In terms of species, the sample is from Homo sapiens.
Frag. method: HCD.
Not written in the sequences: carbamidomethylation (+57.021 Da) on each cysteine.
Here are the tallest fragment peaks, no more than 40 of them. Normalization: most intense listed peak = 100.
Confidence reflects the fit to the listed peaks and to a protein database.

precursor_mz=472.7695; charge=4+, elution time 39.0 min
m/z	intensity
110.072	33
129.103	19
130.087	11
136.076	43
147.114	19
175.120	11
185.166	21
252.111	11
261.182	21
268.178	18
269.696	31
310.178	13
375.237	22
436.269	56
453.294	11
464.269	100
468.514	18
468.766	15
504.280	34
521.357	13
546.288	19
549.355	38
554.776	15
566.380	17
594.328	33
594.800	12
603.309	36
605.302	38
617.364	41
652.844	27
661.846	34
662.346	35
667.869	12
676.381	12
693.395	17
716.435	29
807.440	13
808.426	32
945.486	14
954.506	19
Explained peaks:
436.269,b4-NH3+
136.076,immonium Y
605.302,y10++
549.355,b5-NH3+
662.346,y11++ isotope
661.846,y11++
110.072,immonium H
594.328,y5+
808.426,y7+
652.844,y11-H2O++
129.103,y1-H2O+
147.114,y1+
268.178,b2-NH3+
468.514,precursor-NH3++++
566.380,b5+
693.395,y6+
554.776,y9++
468.766,precursor-NH3++++ isotope
945.486,y8+
310.178,y2+
667.869,b12-NH3++
676.381,b12++
130.087,y1-NH3+
453.294,b4+
Best match: KRPAILTYHDVGLNYK
Reliability: 99%
Modified residues: none; Calculated mass: 1887.0367 Da; Precursor mass error: +6.5 ppm; Matched intensity: 57%; Species: Homo sapiens; Precursor neutral mass: 1887.049 Da; Order not fixed by the main ion series: K1-A4, L13-N14